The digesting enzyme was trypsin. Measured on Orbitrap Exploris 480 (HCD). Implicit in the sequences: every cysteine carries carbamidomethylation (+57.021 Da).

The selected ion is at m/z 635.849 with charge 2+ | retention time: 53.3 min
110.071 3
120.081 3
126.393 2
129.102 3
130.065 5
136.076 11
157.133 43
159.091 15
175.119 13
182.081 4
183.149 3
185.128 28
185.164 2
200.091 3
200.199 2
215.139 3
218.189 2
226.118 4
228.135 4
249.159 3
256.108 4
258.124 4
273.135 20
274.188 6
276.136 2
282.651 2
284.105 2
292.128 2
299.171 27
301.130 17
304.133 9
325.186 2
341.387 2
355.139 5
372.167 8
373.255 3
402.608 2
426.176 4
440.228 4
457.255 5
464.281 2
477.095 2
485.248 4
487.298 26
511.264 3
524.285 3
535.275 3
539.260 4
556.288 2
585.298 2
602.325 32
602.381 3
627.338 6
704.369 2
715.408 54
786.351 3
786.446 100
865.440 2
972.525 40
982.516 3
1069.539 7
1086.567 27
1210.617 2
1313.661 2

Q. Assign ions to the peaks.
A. 157.133 is a2; 159.091 is immonium W; 175.119 is y1; 185.128 is b2; 228.135 is internal LN; 258.124 is internal WA; 273.135 is internal NW-CO; 274.188 is y2; 299.171 is b3; 301.130 is internal NW; 372.167 is internal NWA; 373.255 is y3; 457.255 is a4; 485.248 is b4; 487.298 is y4; 535.275 is y9-NH3²⁺; 539.260 is b5-NH3; 556.288 is b5; 585.298 is y5-NH3; 602.325 is y5; 627.338 is prec-NH3²⁺; 715.408 is y6; 786.446 is y7; 972.525 is y8; 1069.539 is y9-NH3; 1086.567 is y9

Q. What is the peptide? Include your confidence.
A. ALNWAIDNVVR
Chance of being right: 0.99

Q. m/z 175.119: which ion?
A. Peak at m/z 175.119, assigned y1: the last residue (R), charge 1+.

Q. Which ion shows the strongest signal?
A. At m/z 786.446: y7, corresponding to the last 7 residues (AIDNVVR), charge 1+.

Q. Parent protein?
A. UspA domain-containing protein (HID58_067992, A0ABQ7ZKL8, Brassica napus), residues 662 to 672 (shared; other genes: 6).

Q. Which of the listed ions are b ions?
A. b2, b3, b4 and b5.